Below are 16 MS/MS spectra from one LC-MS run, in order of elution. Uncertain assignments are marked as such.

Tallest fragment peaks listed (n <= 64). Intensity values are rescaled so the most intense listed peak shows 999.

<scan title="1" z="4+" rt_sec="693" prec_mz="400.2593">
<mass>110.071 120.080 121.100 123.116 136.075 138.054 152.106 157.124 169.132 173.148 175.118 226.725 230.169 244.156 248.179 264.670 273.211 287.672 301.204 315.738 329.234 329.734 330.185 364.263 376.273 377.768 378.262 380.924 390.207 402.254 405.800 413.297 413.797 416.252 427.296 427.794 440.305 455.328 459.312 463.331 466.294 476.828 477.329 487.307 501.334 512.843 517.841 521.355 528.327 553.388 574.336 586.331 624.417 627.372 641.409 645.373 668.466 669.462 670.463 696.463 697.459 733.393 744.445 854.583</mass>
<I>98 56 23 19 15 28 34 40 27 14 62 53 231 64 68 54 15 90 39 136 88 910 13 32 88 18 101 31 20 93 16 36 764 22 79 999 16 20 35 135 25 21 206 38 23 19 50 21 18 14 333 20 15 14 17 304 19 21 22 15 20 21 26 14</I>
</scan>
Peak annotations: {"y1 +K(+229.16)": 376.273, "y2 +T(-18.01)": 459.312, "y3 +D": 574.336, "y3^2": 287.672, "y4 +A": 645.373, "y5 +V": 744.445, "b1 +(+229.16)-A": 301.204, "b2^2 +K(+229.16)": 329.734, "b3^2 +P": 378.262, "b4 +V": 854.583, "b4^2": 427.794, "b5^2 +V": 477.329, "b6^2 +A": 512.843, "y4-18": 627.372, "a1": 273.211, "cleaved tag": 230.169}
Peptide: (+229.16)-AK(+229.16)PVVADT(-18.01)K(+229.16) (favoured); else (+229.16)-AK(+229.16)PVVAD(-18.01)TK(+229.16) (outside chance)
These differ only in where the modification sits.

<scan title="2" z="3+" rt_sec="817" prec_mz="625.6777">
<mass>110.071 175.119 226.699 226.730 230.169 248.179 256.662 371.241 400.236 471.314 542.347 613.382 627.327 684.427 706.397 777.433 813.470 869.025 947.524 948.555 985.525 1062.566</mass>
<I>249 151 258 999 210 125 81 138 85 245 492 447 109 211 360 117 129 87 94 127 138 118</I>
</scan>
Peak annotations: {"y1 +R": 175.119, "y3 +PV": 371.241, "y6 +PTH": 706.397, "y7 +A": 777.433, "y9 +GL": 947.524, "y10 +N(+0.98)": 1062.566, "b3 +(+229.16)-AAV": 471.314, "b4 +A": 542.347, "b5 +A": 613.382, "b6 +A": 684.427, "b7 +E": 813.470, "b9 +N(+0.98)G": 985.525, "imm H": 110.071, "cleaved tag": 230.169}
Peptide: (+229.16)-AAVAAAEN(+0.98)GLAPTHPVR (probable)

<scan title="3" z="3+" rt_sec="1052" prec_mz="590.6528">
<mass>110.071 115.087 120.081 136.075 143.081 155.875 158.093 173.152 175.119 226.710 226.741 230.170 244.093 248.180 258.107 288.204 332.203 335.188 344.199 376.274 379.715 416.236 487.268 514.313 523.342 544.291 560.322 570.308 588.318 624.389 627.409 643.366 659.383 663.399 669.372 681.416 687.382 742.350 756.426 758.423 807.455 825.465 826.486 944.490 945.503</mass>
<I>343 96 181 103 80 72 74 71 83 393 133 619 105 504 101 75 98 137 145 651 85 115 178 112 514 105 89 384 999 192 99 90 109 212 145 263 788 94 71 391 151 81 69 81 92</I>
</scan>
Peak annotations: {"y1 +K(+229.16)": 376.274, "y2 +F": 523.342, "y3 +T": 624.389, "y4 +G": 681.416, "y6 +GS": 825.465, "b2 +(+229.16)-AD": 416.236, "b3 +A": 487.268, "b4 +T": 588.318, "b5 +V": 687.382, "b6 +A": 758.423, "b8 +AD": 944.490, "y4-18": 663.399, "y4-18^2": 332.203, "y6-18": 807.455, "b4-18": 570.308, "b5-18": 669.372, "a4": 560.322, "a5": 659.383, "int. AA-28": 115.087, "int. AA": 143.081, "int. ADG": 244.093, "int. AAD": 258.107, "imm F": 120.081, "cleaved tag": 230.170, "b8+i": 945.503}
Peptide: (+229.16)-ADATVAADGSGTFK(+229.16) with an M+1 precursor (secure)

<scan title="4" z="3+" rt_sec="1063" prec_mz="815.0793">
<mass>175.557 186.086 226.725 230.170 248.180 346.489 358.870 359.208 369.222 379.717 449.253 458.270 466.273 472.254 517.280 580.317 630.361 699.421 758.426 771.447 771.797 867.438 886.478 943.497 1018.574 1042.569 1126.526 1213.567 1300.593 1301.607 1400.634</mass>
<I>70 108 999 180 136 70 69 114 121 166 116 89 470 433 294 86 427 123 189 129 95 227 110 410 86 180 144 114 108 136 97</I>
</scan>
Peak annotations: {"y3 +PPR": 369.222, "y4 +P": 466.273, "y5 +N": 580.317, "y8 +SEA": 867.438, "y10 +C(+57.02)V": 1126.526, "y11 +S": 1213.567, "y12 +S": 1300.593, "b1 +(+229.16)-E": 359.208, "b3 +SA": 517.280, "b4 +I": 630.361, "b5 +Q": 758.426, "b6 +Q": 886.478, "b7 +G": 943.497, "b8 +V": 1042.569, "y4-17": 449.253, "int. QG": 186.086, "cleaved tag": 230.170, "y12+i": 1301.607}
Peptide: (+229.16)-ESAIQQGVVSSC(+57.02)VSEANPPPR with an M+2 precursor (secure)

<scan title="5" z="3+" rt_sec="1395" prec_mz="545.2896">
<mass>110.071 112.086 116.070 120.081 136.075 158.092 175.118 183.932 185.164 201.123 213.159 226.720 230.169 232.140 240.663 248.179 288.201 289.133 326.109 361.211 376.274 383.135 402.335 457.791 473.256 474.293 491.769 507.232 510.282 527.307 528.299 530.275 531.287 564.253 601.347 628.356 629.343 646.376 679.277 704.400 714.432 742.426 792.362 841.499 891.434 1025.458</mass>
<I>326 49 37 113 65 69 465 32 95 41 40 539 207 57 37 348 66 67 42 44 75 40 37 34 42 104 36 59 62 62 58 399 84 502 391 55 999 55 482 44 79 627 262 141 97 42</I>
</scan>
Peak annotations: {"y1 +R": 175.118, "y5": 507.232, "y6 +G": 564.253, "y7 +D": 679.277, "y8 +I": 792.362, "y9 +V": 891.434, "b3 +(+229.16)-GEG": 473.256, "b4 +G": 530.275, "b5 +V": 629.343, "b6 +L": 742.426, "b7 +V": 841.499, "y1-17": 158.092, "y2-17": 289.133, "a5": 601.347, "a6": 714.432, "int. VL-28": 185.164, "int. VL": 213.159, "imm R-17": 112.086, "cleaved tag": 230.169, "b4+i": 531.287}
Peptide: (+229.16)-GEGGVLVIDGGGSMR with an M+1 precursor (secure)

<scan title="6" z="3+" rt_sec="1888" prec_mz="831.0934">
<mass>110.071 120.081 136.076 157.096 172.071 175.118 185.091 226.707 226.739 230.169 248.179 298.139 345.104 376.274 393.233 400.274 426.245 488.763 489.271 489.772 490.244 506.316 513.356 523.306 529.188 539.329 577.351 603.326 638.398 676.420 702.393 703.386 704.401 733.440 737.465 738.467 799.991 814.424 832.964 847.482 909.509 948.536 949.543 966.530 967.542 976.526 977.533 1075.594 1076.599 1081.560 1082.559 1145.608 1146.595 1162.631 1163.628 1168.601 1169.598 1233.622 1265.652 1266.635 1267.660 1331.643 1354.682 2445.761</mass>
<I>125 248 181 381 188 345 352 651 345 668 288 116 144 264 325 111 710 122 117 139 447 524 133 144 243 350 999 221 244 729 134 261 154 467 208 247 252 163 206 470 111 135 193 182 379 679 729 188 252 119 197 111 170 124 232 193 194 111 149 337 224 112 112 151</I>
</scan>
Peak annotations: {"y1 +R": 175.118, "y4 +PAM(+15.99)": 490.244, "y5 +L": 603.326, "y6 +V": 702.393, "b1 +(+229.16)-Y": 393.233, "b2 +I": 506.316, "b3 +A": 577.351, "b4 +V": 676.420, "b5 +G": 733.440, "b6 +N": 847.482, "b7 +E": 976.526, "b8 +V": 1075.594, "b9 +S": 1162.631, "y4-64": 426.245, "y5-64": 539.329, "y6-64": 638.398, "y7-64": 737.465, "y9-64": 909.509, "y10-64": 966.530, "y11-64": 1081.560, "y12-64": 1168.601, "y13-64": 1265.652, "b9-17": 1145.608, "a7": 948.536, "int. N(+0.98)GGD": 345.104, "int. PSN(+0.98)GGD": 529.188, "imm Y": 136.076, "cleaved tag": 230.169, "b7+i": 977.533, "b8+i": 1076.599, "y12-64+i": 1169.598}
Peptide: (+229.16)-YIAVGNEVSPSN(+0.98)GGDVVLPAM(+15.99)R (favoured); else (+229.16)-YIAVGNEVSPSNGGDVVLPAM(+15.99)R with an M+1 precursor (outside chance)
The extra dalton could be deamidation or an isotope peak.

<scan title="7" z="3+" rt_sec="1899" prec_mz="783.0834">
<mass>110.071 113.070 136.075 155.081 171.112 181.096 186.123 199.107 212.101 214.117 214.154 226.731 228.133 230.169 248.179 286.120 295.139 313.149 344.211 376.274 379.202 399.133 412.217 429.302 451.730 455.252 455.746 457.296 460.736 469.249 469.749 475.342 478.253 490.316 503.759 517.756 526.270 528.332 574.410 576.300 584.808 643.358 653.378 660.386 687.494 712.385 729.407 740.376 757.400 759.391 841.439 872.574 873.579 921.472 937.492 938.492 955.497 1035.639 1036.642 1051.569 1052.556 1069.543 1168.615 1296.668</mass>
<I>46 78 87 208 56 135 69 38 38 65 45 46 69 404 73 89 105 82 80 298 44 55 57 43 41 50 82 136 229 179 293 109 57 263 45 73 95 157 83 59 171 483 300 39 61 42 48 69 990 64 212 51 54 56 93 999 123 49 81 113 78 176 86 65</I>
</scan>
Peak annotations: {"y1 +K(+229.16)": 376.274, "y2 +N": 490.316, "y3 +Y": 653.378, "y5 +GM": 841.439, "y6 +P": 938.492, "y6^2": 469.749, "y7 +L": 1051.569, "b1 +(+229.16)-N": 344.211, "b2 +I": 457.296, "b3 +A": 528.332, "b4 +D": 643.358, "b5 +N": 757.400, "b7 +PT": 955.497, "b8 +N": 1069.543, "b9 +V": 1168.615, "b10 +Q": 1296.668, "y6-17": 921.472, "b5-17": 740.376, "b7-18": 937.492, "a2": 429.302, "a5": 729.407, "int. PG": 155.081, "int. PT-28": 171.112, "int. PT-18": 181.096, "int. NV-28": 186.123, "int. PT": 199.107, "int. NP": 212.101, "int. NV": 214.117, "int. VQ": 228.133, "int. PGM": 286.120, "int. NPT-18": 295.139, "int. NPT": 313.149, "int. PTNV": 412.217, "int. NVQL": 455.252, "imm Y": 136.075, "cleaved tag": 230.169, "y7+i": 1052.556}
Peptide: (+229.16)-NIADNPTNVQLPGMYNK(+229.16) (secure)

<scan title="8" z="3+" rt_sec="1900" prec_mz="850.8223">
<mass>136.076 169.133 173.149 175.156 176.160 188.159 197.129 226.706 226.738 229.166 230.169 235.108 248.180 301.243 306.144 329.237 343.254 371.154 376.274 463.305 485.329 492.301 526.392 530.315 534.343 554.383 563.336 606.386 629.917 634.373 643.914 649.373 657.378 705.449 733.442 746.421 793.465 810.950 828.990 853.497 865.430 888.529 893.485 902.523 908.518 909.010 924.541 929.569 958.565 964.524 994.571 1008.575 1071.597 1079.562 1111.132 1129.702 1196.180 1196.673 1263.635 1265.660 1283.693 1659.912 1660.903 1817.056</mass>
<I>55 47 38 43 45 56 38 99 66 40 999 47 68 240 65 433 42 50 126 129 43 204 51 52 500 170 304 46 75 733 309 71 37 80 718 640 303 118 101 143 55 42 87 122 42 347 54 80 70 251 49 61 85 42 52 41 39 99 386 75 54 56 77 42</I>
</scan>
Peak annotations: {"y1 +K(+229.16)": 376.274, "y2 +S": 463.305, "y3 +A": 534.343, "y4 +N(+0.98)": 649.373, "y5 +P": 746.421, "y6 +F": 893.485, "y7 +A": 964.524, "y8 +D": 1079.562, "y10 +PS": 1263.635, "y11^2 +K(+229.16)": 810.950, "y13^2 +PV": 909.010, "b1 +(+229.16)-V": 329.237, "b2 +Y": 492.301, "b3 +A": 563.336, "b4 +A": 634.373, "b5 +V": 733.442, "b7 +PV": 929.569, "b8^2 +K(+229.16)": 643.914, "b11^2 +PSD": 793.465, "b12^2 +A": 828.990, "b13^2 +F": 902.523, "a1": 301.243, "a4": 606.386, "a5": 705.449, "int. VP-28": 169.133, "int. VP": 197.129, "int. YA": 235.108, "int. YAA": 306.144, "int. PSDA": 371.154, "int. PVK(+229.16)": 554.383, "int. K(+229.16)PSD": 657.378, "int. PVK(+229.16)PSD": 853.497, "imm Y": 136.076, "cleaved tag": 230.169}
Peptide: (+229.16)-VYAAVPVK(+229.16)PSDAFPN(+0.98)ASK(+229.16) with an M+1 precursor (probable)

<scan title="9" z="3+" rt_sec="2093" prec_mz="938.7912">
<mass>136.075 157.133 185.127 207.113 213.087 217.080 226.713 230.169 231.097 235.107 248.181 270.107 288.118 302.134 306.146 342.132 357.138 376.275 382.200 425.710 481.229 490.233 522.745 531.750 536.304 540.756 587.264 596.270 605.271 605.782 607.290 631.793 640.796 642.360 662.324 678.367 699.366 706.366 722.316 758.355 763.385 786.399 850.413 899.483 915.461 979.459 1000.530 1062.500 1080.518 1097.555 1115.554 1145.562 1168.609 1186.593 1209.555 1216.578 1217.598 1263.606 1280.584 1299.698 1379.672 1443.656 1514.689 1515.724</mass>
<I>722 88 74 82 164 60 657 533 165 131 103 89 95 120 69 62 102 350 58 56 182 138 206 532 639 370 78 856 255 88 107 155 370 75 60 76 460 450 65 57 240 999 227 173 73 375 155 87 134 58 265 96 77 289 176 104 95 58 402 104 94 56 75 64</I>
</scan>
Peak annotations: {"y1 +K(+229.16)": 376.275, "y2 +C(+57.02)": 536.304, "y3 +Y": 699.366, "y4 +S": 786.399, "y5 +I": 899.483, "y6 +T": 1000.530, "y7 +D": 1115.554, "y8 +A": 1186.593, "b3 +(+229.16)-M(+15.99)ET": 607.290, "b4 +V": 706.366, "b5 +G": 763.385, "b6 +S": 850.413, "b7 +E": 979.459, "b8 +T": 1080.518, "b9 +E": 1209.555, "b10 +A": 1280.584, "b11 +Y": 1443.656, "b12 +A": 1514.689, "y7-18": 1097.555, "y19-18^2": 1145.562, "b4-64": 642.360, "b7-64": 915.461, "b8-18": 1062.500, "b10-64": 1216.578, "a4": 678.367, "int. AI-28": 157.133, "int. AI": 185.127, "int. AY-28": 207.113, "int. ET-18": 213.087, "int. SE": 217.080, "int. ET": 231.097, "int. AY": 235.107, "int. ADT-18": 270.107, "int. ADT": 288.118, "int. TEA": 302.134, "int. AYA": 306.146, "imm Y": 136.075, "cleaved tag": 230.169, "b10-64+i": 1217.598}
Peptide: (+229.16)-M(+15.99)ETVGSETEAYAIADTISYC(+57.02)K(+229.16) with an M+1 precursor (secure)

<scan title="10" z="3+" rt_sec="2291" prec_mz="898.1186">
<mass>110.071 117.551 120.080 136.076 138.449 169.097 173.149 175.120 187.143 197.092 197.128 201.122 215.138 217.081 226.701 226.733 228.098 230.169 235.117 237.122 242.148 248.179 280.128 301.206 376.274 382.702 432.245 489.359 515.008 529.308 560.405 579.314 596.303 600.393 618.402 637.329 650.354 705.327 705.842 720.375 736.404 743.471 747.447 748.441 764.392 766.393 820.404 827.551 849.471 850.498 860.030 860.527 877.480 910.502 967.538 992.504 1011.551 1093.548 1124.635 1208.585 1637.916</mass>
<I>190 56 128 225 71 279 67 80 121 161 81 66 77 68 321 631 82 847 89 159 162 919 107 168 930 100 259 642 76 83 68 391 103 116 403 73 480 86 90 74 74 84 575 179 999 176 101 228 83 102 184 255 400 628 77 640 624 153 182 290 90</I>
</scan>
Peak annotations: {"y1 +K(+229.16)": 376.274, "y2 +L": 489.359, "y3 +E": 618.402, "y4 +E": 747.447, "y5 +Y": 910.502, "y6 +T": 1011.551, "y7 +I": 1124.635, "b1 +(+229.16)-A": 301.206, "b2 +M": 432.245, "b3 +F": 579.314, "b4 +A": 650.354, "b5 +N": 764.392, "b6 +I": 877.480, "b7 +D": 992.504, "b8 +T": 1093.548, "b9 +D": 1208.585, "y3-18": 600.393, "a5": 736.404, "a6": 849.471, "int. TI-28": 187.143, "int. TI-18": 197.128, "int. TI": 215.138, "int. DT": 217.081, "imm F": 120.080, "imm Y": 136.076, "cleaved tag": 230.169, "y4+i": 748.441}
Peptide: (+229.16)-AMFANIDTDNSGTITYEELK(+229.16) with an M+1 precursor (probable); else (+229.16)-AMFANIDTDN(+0.98)SGTITYEELK(+229.16) (outside chance)
The extra dalton could be deamidation or an isotope peak.

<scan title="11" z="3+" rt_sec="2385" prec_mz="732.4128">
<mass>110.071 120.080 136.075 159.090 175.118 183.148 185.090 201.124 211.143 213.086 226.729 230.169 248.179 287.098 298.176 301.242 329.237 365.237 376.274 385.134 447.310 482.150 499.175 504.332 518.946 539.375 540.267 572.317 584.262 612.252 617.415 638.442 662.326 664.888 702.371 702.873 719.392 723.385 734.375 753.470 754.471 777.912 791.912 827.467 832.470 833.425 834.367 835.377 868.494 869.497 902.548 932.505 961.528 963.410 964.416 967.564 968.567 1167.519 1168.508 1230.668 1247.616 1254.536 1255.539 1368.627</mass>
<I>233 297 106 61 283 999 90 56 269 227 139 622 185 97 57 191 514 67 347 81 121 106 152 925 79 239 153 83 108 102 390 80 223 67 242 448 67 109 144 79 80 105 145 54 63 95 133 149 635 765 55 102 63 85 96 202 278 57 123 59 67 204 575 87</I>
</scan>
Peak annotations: {"y1 +K(+229.16)": 376.274, "y2 +A": 447.310, "y3 +G": 504.332, "y4 +I": 617.415, "y7 +GN(+0.98)L": 902.548, "b1 +(+229.16)-V": 329.237, "b3 +PL": 539.375, "b4 +V": 638.442, "b5 +D": 753.470, "b6 +D": 868.494, "b7 +V": 967.564, "a1": 301.242, "int. DNG": 287.098, "int. PDNGN(+0.98)": 499.175, "int. PLVDD": 540.267, "int. PDNGN(+0.98)L": 612.252, "cleaved tag": 230.169}
Peptide: (+229.16)-VPLVDDVPDNGN(+0.98)LIGAK(+229.16) (uncertain); else (+229.16)-VPLVDDVPDN(+0.98)GNLIGAK(+229.16) (uncertain)
These differ only in where the modification sits.

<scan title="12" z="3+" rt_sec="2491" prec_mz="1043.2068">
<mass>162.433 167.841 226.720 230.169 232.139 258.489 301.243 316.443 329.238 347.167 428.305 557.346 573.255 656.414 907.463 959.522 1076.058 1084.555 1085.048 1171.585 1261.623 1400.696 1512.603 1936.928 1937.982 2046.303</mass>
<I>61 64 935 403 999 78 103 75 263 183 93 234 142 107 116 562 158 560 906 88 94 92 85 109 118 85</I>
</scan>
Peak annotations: {"y2 +GR": 232.139, "y3 +D": 347.167, "y5 +PE": 573.255, "y11": 1261.623, "y20^2": 1084.555, "b1 +(+229.16)-V": 329.238, "b2 +V": 428.305, "b3 +E": 557.346, "b4 +V": 656.414, "b7 +STD": 959.522, "b20^2": 1171.585, "a1": 301.243, "cleaved tag": 230.169, "y20^2+i": 1085.048}
Peptide: (+229.16)-VVEVSTDPSAPSRPVDELFSVIPEDGR with an M+1 precursor (probable)

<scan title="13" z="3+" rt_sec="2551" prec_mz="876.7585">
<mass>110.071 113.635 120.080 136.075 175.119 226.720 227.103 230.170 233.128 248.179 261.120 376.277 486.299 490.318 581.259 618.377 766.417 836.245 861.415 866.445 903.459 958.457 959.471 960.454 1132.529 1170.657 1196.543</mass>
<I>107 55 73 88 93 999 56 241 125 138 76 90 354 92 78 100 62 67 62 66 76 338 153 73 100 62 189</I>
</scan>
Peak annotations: {"y1 +R": 175.119, "y4 +PTL": 486.299, "y7 +EMD": 861.415, "y8 +P": 958.457, "b2 +(+229.16)-FL": 490.318, "b3 +Q": 618.377, "b8": 1196.543, "b8-64": 1132.529, "imm F": 120.080, "imm Y": 136.075, "cleaved tag": 230.170, "y8+i": 959.471}
Peptide: (+229.16)-FLQM(+15.99)SDDNPYVIPEMDPTLR with an M+2 precursor (probable)

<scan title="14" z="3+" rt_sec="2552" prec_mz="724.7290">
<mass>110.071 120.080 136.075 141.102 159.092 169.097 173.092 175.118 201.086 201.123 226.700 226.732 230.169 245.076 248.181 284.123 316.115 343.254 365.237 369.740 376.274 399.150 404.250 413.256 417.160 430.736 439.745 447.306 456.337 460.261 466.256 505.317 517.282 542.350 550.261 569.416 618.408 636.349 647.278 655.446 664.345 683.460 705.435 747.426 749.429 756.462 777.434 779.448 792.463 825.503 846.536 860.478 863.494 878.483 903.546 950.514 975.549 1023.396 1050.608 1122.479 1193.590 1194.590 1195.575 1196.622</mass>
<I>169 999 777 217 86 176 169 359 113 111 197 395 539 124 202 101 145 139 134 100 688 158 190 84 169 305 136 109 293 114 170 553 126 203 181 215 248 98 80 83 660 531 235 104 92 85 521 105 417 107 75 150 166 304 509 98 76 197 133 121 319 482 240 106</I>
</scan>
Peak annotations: {"y1 +K(+229.16)": 376.274, "y2 +E": 505.317, "y3 +L": 618.408, "y4 +S": 705.435, "y5 +S": 792.463, "y6 +A": 863.494, "b2 +(+229.16)-TE": 460.261, "b3 +G": 517.282, "b4 +F": 664.345, "b5 +I": 777.434, "b6 +T": 878.483, "b9 +AED": 1193.590, "b6-18": 860.478, "a4": 636.349, "a5": 749.429, "int. AED": 316.115, "int. TAED": 417.160, "imm F": 120.080, "cleaved tag": 230.169, "b9+i": 1194.590, "b9+2i": 1195.575}
Peptide: (+229.16)-TEGFITAEDLASSLEK(+229.16) with an M+3 precursor (secure)

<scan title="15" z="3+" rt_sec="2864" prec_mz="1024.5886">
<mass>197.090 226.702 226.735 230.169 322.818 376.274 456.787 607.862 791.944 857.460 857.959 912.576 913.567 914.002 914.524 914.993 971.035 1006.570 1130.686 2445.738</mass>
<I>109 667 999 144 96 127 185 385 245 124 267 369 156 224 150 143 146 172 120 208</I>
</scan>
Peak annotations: {"y1 +K(+229.16)": 376.274, "y6": 912.576, "y6^2": 456.787, "y8 +AF": 1130.686, "y21^3": 914.524, "b7^2": 607.862, "b11^2": 791.944, "b12^2 +M": 857.460, "b13^2 +L": 914.002, "cleaved tag": 230.169, "b12^2+i": 857.959, "y6+i": 913.567}
Peptide: (+229.16)-VENIGK(+229.16)DPAAEMLLAFPPTQIK(+229.16) with an M+2 precursor (probable)

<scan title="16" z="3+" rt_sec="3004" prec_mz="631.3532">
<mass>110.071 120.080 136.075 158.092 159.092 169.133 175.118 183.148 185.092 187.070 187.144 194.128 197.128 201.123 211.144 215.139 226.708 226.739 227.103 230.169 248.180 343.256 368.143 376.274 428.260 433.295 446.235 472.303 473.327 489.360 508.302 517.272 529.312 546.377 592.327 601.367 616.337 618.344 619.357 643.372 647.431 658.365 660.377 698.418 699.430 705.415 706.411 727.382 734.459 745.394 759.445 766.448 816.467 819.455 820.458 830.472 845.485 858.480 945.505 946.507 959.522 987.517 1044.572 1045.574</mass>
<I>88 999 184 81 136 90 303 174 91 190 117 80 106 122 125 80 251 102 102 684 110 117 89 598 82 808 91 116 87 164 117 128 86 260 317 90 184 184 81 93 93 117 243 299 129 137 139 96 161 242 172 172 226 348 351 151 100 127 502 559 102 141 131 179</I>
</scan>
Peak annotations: {"y1 +R": 175.118, "y4 +AAE": 446.235, "y5 +A": 517.272, "y6 +V": 616.337, "y8 +TL": 830.472, "y9 +E": 959.522, "b4": 592.327, "b5 +L": 705.415, "b6 +N": 819.455, "y1-17": 158.092, "b8-17": 1044.572, "imm F": 120.080, "cleaved tag": 230.169, "b5+i": 706.411, "b6+i": 820.458, "b8-17+i": 1045.574}
Peptide: (+229.16)-FGSALNIETLVAAAER with an M+1 precursor (secure)

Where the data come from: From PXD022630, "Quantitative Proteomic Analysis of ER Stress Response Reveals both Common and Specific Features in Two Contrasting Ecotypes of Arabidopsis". Sample source (organism): Arabidopsis thaliana. The study compares the proteome response to endoplasmic reticulum stress, induced by tunicamycin, in seedlings of two Arabidopsis ecotypes (Col and Ler) differing in stress sensitivity, with a bzip28 bzip60 double mutant in the Col background as a further control. Untreated and treated seedlings were analysed in three biological replicates using TMT isobaric labelling, so each run holds a mix of conditions. Conditions of this sample: material: whole seedlings. Digest: trypsin. Precursors were fragmented using HCD; instrument: Q Exactive.